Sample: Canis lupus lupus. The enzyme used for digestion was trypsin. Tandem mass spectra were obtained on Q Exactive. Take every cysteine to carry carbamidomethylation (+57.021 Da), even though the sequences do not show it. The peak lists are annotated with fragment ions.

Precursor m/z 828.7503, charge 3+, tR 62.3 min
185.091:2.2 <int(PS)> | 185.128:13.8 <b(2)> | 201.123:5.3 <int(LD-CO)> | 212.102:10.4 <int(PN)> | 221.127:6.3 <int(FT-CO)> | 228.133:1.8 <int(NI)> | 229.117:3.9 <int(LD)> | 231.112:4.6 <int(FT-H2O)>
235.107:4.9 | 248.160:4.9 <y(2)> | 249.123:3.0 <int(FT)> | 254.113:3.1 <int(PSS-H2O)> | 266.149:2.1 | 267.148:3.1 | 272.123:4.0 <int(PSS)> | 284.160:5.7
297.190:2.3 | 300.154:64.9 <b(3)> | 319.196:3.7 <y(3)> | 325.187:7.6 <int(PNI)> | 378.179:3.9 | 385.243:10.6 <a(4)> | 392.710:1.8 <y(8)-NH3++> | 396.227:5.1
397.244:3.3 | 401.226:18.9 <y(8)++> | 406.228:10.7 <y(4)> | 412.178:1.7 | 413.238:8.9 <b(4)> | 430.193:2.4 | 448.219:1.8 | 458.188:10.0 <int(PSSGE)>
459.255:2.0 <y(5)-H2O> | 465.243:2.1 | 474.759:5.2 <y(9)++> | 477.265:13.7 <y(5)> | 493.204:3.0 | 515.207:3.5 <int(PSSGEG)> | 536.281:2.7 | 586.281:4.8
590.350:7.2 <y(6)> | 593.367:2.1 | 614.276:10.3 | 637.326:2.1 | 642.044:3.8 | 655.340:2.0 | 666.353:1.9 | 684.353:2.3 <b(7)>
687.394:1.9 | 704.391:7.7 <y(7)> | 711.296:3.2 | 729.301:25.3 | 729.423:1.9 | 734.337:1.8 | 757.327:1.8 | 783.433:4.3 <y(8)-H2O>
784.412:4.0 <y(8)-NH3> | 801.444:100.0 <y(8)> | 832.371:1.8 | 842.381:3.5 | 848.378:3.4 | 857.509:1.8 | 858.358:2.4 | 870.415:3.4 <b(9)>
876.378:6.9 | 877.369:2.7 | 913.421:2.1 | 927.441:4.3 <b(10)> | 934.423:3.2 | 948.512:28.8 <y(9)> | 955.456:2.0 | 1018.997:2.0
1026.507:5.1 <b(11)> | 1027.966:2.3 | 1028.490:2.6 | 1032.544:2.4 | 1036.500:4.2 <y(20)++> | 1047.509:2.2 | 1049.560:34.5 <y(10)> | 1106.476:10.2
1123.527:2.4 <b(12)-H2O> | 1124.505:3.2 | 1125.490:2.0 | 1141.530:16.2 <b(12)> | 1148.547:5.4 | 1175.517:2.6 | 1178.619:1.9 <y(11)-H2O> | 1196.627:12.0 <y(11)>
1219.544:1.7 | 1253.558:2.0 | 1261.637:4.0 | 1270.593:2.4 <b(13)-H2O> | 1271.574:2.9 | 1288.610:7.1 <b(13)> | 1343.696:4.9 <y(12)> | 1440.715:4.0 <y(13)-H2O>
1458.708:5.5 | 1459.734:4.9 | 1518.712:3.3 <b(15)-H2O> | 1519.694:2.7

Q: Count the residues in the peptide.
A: 24 amino acid residues.

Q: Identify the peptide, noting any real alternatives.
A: ALDLPSSGEGVDFFTFPNIASATK, 0.99